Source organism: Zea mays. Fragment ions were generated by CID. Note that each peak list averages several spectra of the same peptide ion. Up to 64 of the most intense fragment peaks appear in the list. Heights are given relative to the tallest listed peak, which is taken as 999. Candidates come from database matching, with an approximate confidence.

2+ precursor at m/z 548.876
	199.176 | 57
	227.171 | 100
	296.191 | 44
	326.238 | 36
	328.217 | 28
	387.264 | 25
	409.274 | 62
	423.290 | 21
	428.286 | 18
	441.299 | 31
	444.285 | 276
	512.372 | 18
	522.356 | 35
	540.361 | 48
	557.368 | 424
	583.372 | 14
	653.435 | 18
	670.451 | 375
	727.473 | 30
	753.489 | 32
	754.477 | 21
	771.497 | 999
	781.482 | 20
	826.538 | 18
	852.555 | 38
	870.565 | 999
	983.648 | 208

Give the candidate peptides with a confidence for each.
ILVTLIGVLR (0.99)

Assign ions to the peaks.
[(199.176, "a2+"), (227.171, "b2+"), (326.238, "b3+"), (328.217, "int(TLI)"), (387.264, "y3+"), (409.274, "b4-H2O+"), (444.285, "y4+"), (512.372, "a5+"), (522.356, "b5-H2O+"), (540.361, "b5+"), (557.368, "y5+"), (670.451, "y6+"), (753.489, "y7-H2O+"), (754.477, "y7-NH3+"), (771.497, "y7+"), (852.555, "y8-H2O+"), (870.565, "y8+"), (983.648, "y9+")]